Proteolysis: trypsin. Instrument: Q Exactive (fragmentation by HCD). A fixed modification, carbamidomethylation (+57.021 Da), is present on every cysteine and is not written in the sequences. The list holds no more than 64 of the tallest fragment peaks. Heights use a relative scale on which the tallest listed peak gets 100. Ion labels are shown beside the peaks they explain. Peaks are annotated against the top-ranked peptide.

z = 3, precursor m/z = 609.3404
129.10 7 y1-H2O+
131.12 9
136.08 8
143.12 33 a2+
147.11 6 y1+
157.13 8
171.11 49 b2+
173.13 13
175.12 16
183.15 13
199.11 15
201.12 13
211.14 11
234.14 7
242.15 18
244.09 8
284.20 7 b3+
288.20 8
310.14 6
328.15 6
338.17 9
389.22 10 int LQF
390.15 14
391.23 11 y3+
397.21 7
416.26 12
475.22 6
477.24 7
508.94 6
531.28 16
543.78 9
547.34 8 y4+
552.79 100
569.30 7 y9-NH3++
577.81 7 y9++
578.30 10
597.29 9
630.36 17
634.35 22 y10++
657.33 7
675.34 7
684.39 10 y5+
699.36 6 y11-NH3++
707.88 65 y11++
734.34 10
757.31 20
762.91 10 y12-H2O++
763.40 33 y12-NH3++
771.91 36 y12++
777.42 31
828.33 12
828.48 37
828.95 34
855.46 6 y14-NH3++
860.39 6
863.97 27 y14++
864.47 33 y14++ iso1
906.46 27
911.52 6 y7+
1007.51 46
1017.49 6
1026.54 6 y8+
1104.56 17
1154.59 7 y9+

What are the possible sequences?
VALQFLQDQVHRPFK
Estimated probability: 0.99
Could also be: none in contention